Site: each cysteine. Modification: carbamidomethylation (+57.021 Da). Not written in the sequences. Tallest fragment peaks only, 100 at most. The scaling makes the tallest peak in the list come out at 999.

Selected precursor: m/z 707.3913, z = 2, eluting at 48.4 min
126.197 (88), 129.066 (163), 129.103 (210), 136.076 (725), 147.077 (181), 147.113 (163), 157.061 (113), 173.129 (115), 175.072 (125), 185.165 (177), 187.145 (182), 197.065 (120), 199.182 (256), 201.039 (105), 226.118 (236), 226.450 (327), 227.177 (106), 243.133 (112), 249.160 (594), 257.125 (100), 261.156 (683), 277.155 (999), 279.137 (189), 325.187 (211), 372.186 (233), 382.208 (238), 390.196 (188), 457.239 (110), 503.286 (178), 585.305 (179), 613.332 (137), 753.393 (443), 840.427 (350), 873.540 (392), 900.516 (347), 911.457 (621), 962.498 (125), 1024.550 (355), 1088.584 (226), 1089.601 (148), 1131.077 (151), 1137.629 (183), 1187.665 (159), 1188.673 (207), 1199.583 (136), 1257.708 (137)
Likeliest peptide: YLLIASPAGAYFK
Conf.: 99%
Alternative assignments: n/a
Mods: none
Elemental formula: C70H104N14O17
Calculated mass: 1412.7704 Da
Precursor mass error: -1.7 ppm
Backbone bonds with an ion: 8 of 12
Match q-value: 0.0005
Matched peaks:
| m/z | ion |
|---|---|
| 147.113 | y1 |
| 457.239 | y3 |
| 585.305 | y5 |
| 753.393 | y7 |
| 840.427 | y8 |
| 911.457 | y9 |
| 1024.550 | y10 |
| 1137.629 | y11 |
| 277.155 | b2 |
| 129.103 | y1-H2O |
| 249.160 | a2 |
| 129.066 | int. AG |
| 199.182 | int. LL-CO |
| 226.118 | int. PAG |
| 227.177 | int. LL |
| 136.076 | immonium Y |

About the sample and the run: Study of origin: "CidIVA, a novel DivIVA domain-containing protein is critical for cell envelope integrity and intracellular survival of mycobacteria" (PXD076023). Recorded for this sample: organism: Mycobacterium smegmatis; material: cell lysate immunoprecipitate; treatment: anti-FLAG pull-down; time: 12 h growth. Peptides were produced with trypsin as the protease. Note that the data were acquired on orbitrap with HCD fragmentation.